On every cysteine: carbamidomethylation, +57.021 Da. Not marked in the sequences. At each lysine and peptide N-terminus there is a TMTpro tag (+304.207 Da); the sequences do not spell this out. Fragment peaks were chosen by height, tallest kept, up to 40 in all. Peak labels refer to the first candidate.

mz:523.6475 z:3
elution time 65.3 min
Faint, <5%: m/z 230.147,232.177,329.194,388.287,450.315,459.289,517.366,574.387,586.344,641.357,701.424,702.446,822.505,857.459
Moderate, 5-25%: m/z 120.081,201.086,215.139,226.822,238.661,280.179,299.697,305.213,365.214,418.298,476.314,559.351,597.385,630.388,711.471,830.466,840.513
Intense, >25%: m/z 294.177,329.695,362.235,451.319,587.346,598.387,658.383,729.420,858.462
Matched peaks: 120.081: Imm-F; 201.086: internal AE; 299.697: y2(2+); 305.213: cleaved tag; 362.235: b1; 451.319: y1; 459.289: b2; 559.351: a3; 587.346: b3; 598.387: y2; 630.388: a4; 641.357: b4-NH3; 658.383: b4; 701.424: a5; 711.471: y3; 729.420: b5; 822.505: y4-H2O; 830.466: a6; 840.513: y4; 858.462: b6
Sequences that fit:
1. GPQAAEIFK (confidence 99%)
Mods: only the fixed ones
Chemical formula: C60[13C]14H119N13[15N]4O19
Error: -0.8 ppm
Bonds covered: 8 of 8
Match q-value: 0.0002
Order taken from the database: none

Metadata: Digest: trypsin. MS instrument: Orbitrap Fusion Lumos.